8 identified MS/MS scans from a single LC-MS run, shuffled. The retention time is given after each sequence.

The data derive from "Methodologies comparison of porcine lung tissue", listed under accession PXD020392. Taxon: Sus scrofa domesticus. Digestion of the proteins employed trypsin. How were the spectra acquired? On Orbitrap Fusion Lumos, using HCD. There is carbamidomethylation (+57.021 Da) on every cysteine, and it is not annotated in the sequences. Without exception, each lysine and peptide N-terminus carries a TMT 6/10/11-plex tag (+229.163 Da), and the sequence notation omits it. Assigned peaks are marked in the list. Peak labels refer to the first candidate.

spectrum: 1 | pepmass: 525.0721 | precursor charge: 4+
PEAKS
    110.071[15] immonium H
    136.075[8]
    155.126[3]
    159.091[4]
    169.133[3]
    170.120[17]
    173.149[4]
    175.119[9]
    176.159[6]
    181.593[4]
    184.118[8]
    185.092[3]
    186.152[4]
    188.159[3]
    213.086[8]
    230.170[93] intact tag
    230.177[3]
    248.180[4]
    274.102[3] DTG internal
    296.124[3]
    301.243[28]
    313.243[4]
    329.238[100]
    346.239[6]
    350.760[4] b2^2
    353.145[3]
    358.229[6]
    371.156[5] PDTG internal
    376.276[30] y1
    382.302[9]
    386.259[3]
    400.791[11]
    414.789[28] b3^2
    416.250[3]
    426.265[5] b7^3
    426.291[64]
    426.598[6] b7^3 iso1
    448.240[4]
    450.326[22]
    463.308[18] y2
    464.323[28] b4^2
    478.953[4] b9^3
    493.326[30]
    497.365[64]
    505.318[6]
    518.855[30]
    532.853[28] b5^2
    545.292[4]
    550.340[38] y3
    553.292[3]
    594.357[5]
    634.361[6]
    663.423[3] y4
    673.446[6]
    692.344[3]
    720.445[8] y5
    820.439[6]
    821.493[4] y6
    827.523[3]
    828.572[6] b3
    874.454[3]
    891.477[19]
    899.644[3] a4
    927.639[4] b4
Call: LKQVHPDTGISSK
Est. probability: 99%
Other candidates: none
tR = 73.6 min

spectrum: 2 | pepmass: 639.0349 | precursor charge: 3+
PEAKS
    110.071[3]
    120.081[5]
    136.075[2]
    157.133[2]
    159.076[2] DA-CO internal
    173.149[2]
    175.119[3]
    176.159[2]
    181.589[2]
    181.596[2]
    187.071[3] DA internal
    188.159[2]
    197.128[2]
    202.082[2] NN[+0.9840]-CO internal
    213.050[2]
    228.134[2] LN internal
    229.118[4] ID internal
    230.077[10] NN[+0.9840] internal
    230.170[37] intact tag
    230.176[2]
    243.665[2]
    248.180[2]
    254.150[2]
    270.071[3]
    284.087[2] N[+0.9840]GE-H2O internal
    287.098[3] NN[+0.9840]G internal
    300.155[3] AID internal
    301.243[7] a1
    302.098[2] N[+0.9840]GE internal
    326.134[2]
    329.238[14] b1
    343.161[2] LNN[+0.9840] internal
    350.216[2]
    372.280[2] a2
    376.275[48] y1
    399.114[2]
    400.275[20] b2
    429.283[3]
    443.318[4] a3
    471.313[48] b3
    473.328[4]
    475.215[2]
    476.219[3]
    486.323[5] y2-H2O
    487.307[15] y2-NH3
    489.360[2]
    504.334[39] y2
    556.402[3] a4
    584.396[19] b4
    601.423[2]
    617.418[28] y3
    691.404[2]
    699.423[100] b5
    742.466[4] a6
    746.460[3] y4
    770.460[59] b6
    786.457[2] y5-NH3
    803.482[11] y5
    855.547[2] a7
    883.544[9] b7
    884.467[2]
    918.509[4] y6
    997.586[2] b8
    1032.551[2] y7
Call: VAAIDALNN[+0.9840]GELQK
Est. probability: 99%
Other candidates: none
tR = 129.0 min

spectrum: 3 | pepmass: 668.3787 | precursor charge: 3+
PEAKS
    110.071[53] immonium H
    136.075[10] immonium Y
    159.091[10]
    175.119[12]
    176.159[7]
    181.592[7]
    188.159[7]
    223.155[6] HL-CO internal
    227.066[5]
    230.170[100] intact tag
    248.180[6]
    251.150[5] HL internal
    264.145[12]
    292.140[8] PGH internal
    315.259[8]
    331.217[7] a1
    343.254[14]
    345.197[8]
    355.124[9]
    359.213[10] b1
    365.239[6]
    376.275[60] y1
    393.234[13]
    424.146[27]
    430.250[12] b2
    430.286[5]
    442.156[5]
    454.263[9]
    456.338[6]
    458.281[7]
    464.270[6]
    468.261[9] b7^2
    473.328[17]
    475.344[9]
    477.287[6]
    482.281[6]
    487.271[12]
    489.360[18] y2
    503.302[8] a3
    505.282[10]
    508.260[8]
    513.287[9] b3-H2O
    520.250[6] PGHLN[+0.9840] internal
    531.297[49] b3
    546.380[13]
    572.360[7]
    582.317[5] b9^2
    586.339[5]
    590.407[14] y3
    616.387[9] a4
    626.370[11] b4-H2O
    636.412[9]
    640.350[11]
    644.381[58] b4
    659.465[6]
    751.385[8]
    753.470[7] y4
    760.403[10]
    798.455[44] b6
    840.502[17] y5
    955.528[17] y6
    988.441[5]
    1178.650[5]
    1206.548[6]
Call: EATIPGHLN[+0.9840]SYTIK
Est. probability: 99%
Other candidates: none
tR = 110.3 min

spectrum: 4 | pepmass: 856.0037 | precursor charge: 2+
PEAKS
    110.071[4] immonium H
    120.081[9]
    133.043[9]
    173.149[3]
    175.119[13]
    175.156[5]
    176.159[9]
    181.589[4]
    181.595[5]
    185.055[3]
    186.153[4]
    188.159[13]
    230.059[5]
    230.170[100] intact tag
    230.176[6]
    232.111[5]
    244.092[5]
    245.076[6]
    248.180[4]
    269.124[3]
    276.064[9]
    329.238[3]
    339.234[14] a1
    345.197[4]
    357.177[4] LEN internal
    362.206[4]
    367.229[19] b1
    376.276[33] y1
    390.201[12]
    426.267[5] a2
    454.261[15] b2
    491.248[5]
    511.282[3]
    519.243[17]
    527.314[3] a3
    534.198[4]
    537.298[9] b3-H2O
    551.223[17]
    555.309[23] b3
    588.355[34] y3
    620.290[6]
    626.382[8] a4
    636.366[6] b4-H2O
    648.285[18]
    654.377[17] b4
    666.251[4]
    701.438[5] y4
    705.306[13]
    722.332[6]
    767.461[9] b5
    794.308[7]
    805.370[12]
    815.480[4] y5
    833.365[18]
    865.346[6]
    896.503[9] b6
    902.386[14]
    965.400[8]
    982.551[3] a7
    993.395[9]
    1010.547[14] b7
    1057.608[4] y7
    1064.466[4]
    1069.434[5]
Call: HSTVLENLPDK
Est. probability: 90%
Other candidates: none
tR = 88.4 min

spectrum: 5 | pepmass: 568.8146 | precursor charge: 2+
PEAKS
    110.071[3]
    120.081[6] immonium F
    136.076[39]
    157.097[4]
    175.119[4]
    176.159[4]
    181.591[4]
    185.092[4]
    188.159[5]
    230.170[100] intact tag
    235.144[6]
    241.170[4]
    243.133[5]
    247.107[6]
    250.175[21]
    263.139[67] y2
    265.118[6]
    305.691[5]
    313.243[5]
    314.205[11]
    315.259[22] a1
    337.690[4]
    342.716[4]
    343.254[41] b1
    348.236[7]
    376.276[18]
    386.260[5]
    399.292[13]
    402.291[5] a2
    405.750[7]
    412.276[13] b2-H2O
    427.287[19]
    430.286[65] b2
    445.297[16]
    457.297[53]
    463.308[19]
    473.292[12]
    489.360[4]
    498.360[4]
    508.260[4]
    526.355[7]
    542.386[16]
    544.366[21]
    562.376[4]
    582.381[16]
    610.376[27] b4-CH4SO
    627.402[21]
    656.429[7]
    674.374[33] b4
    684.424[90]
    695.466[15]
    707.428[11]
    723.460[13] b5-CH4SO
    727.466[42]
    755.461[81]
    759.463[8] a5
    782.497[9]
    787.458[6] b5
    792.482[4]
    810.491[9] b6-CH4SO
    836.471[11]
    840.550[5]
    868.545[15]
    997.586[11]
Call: ISPM[+15.9949]LSPF
Est. probability: 85%
Other candidates: ISP[+15.9949]MLSPF (prob. 15%)
Same sequence; the site is what is uncertain.
tR = 144.0 min

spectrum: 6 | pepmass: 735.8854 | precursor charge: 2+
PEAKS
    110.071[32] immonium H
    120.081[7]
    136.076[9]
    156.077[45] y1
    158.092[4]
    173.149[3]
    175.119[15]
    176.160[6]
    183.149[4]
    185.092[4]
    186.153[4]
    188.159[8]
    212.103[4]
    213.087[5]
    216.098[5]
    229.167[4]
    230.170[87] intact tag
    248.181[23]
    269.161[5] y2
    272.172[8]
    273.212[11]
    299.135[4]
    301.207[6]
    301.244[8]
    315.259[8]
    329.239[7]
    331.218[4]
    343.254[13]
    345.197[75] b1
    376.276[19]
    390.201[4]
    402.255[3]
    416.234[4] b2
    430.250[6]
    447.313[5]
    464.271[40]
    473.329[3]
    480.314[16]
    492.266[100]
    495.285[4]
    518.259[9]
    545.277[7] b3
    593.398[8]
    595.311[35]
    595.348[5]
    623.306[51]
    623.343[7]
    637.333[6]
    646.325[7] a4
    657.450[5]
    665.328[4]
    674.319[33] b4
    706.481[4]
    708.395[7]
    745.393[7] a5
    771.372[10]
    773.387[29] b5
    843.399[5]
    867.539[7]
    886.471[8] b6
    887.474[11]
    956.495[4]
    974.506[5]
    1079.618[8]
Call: DAEEVISQTIH
Est. probability: 99%
Other candidates: none
tR = 124.4 min

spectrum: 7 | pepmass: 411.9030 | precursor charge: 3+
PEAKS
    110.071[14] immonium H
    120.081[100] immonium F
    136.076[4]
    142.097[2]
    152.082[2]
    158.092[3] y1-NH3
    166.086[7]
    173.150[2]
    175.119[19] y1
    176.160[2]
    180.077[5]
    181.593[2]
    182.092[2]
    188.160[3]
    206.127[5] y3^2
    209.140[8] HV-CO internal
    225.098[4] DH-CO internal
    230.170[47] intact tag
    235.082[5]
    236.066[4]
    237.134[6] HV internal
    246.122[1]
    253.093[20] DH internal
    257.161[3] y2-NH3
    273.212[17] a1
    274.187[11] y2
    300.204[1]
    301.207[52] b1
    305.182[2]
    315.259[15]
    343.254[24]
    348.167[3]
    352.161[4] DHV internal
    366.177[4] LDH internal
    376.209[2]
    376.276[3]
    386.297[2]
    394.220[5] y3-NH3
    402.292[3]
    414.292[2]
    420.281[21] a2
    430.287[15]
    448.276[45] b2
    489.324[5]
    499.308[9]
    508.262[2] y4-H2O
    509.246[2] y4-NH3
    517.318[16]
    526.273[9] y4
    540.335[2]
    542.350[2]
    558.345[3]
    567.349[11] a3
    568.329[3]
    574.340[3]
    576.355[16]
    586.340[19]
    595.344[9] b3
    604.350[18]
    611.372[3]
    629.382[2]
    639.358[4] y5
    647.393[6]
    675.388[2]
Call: AFFLDHVR
Est. probability: 99%
Other candidates: none
tR = 102.9 min

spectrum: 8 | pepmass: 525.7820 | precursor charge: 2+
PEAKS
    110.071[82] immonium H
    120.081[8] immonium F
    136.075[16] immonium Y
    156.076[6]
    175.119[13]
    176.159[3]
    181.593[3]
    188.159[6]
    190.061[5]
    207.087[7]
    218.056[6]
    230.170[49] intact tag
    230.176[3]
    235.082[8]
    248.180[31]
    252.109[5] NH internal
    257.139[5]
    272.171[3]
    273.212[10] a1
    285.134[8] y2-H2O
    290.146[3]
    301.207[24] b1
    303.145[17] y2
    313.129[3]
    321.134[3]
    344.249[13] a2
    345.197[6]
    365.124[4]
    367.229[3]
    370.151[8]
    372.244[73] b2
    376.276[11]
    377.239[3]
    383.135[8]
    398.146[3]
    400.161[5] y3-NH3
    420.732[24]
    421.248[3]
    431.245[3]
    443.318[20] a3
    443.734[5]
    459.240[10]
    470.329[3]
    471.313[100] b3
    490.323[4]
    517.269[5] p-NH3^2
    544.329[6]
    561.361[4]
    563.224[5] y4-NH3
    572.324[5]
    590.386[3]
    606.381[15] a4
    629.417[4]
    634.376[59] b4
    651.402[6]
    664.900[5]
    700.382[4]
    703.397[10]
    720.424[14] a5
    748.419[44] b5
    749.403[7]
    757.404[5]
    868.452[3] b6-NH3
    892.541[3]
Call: AAVYNHF
Est. probability: 90%
Other candidates: none
tR = 78.5 min